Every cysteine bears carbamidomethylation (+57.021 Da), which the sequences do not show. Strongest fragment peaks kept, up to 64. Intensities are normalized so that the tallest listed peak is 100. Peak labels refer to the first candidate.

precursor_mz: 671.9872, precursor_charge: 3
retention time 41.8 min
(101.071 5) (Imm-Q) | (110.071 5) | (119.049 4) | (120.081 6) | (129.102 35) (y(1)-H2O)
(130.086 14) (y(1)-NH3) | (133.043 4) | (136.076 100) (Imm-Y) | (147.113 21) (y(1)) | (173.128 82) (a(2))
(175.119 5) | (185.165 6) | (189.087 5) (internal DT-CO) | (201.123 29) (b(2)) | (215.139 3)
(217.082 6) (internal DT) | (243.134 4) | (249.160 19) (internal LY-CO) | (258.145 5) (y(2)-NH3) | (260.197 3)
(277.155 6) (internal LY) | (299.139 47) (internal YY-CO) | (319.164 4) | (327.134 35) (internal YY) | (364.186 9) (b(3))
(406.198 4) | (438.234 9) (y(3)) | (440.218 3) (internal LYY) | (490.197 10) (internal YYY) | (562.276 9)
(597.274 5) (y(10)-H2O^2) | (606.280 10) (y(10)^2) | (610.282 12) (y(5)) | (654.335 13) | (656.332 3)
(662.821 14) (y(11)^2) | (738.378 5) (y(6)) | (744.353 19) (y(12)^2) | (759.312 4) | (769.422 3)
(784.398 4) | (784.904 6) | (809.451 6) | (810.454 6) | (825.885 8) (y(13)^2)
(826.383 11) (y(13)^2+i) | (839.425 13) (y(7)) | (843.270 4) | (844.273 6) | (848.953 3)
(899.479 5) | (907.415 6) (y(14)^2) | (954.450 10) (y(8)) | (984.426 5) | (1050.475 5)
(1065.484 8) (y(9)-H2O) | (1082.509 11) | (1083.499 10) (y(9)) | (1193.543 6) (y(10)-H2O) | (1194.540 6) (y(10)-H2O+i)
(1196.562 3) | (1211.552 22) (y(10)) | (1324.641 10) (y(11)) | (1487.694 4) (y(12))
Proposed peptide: SLYYYIQQ(+0.98)DTKGDYQK 55%; else SLYYYIQ(+0.98)QDTKGDYQK 45%
Positional isomers that this scan does not fully resolve.

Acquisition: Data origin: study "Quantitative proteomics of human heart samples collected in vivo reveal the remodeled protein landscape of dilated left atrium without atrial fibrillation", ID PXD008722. Sampled organism(s): Homo sapiens. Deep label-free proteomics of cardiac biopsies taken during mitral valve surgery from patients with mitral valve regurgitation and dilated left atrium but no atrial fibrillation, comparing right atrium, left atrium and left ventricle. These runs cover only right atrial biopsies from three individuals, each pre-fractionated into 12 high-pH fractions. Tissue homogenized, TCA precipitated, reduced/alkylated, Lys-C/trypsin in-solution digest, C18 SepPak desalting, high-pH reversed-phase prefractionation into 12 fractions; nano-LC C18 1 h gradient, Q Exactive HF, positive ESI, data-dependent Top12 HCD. Recorded for this sample: material: right atrium biopsy; clinical group: mitral valve regurgitation; fraction: 11. enzyme=trypsin. These are HCD spectra.